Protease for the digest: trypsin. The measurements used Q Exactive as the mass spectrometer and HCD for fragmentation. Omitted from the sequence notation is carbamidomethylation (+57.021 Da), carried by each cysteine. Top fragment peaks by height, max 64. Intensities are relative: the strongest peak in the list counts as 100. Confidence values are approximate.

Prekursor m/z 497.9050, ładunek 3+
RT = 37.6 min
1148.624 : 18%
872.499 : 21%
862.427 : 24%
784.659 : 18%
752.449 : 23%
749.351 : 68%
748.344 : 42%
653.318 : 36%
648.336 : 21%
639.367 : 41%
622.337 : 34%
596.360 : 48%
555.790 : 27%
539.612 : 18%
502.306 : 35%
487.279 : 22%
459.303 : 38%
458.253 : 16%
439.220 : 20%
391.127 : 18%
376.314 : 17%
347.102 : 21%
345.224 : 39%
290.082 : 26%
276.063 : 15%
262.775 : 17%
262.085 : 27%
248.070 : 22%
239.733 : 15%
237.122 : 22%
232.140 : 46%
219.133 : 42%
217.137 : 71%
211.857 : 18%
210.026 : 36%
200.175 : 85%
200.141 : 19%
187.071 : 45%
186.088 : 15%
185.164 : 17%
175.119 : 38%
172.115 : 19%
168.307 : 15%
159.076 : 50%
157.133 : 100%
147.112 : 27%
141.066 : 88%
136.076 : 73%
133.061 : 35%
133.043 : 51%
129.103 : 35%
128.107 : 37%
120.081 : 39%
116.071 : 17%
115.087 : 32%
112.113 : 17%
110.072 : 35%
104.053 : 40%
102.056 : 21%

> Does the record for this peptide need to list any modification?
Yes, it is modified: citrullination on R9.

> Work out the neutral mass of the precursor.
A neutral mass of 1490.693 Da follows from (m/z − 1.00728) × 3.

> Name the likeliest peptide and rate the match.
ADCETYLHR[+0.9840]IGR (prob. 0.90)

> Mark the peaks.
y1 175.119
y2 232.140
y3 345.224
y4 502.306
y5 639.367
y6 752.449
y7 2+ 458.253
y10 2+ 653.318
b2 187.071
b3 347.102
y5-NH3 622.337
a2 159.076
int CET 391.127
immonium E 102.056
immonium H 110.072
immonium C(cam) 133.043
immonium Y 136.076

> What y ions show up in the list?
y1, y2, y3, y4, y5, y6, y7 and y10.